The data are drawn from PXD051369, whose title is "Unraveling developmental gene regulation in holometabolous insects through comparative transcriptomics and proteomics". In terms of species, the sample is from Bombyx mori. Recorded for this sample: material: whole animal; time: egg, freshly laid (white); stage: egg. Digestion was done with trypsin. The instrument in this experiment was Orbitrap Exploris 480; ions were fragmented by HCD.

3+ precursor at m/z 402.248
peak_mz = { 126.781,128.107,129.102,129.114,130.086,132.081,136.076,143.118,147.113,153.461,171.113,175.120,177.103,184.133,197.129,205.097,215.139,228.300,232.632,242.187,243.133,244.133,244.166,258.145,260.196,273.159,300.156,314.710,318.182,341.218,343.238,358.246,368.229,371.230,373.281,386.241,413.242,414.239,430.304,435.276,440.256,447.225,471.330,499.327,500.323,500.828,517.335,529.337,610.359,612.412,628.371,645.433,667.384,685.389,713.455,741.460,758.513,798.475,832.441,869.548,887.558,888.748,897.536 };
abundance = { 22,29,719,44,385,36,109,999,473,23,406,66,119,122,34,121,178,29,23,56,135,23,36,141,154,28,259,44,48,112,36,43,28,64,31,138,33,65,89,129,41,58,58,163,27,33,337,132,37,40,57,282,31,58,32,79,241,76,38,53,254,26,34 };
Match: FGIEIKSGLIK - 0.99
PTMs: none
Cleavages seen: 10 of 10
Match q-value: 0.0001
Neutral mass: 1203.722 Da
Ions assigned:
147.113 → y1
260.196 → y2
373.281 → y3
430.304 → y4
517.335 → y5
645.433 → y6
758.513 → y7
887.558 → y8
500.828 → y9 2+
529.337 → y10 2+
205.097 → b2
318.182 → b3
447.225 → b4
129.102 → y1-H2O
130.086 → y1-NH3
242.187 → y2-H2O
499.327 → y5-H2O
314.710 → y6-NH3 2+
869.548 → y8-H2O
435.276 → y8-H2O 2+
177.103 → a2
143.118 → int(GI-CO)
171.113 → int(GI)
215.139 → int(IE-CO)
243.133 → int(IE)
258.145 → int(SGL)
273.159 → int(KSG)
300.156 → int(GIE)
371.230 → int(EIK)
386.241 → int(IKSG)
413.242 → int(GIEI)